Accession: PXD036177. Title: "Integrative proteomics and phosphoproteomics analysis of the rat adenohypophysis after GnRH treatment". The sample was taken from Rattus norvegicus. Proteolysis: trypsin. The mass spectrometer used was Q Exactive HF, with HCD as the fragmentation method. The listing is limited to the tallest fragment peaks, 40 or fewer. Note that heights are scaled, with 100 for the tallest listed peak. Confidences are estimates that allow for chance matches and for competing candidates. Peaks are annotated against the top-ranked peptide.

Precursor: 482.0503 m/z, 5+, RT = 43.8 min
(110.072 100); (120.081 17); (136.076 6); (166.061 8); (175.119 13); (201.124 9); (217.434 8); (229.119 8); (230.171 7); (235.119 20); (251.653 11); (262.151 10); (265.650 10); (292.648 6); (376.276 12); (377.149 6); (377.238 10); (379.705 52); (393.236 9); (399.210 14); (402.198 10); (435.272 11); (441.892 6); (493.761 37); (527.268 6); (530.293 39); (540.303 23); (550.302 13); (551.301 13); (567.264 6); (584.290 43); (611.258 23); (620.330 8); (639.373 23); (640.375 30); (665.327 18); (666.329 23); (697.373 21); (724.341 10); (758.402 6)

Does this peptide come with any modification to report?
Yes, modified as follows: a TMT 6/10/11-plex tag on the N-terminus.

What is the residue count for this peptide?
Residues: 18.

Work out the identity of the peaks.
175.12	y1
262.15	y2
399.21	y3
527.27	y4
584.29	y5
292.65	y5(2+)
697.37	y6
441.89	y11(3+)
393.24	b1
530.29	b2
265.65	b2(2+)
758.40	b4
379.71	b4(2+)
493.76	b6(2+)
567.26	y5-17
201.12	internal ID-28
229.12	internal ID
235.12	internal PH
377.15	internal FND
611.26	internal PHFND
724.34	internal PHFNDI
110.07	Imm-H
120.08	Imm-F
136.08	Imm-Y
230.17	cleaved tag

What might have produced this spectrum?
(+229.16)-YHIDLDPHFNDILGQHSR - 0.99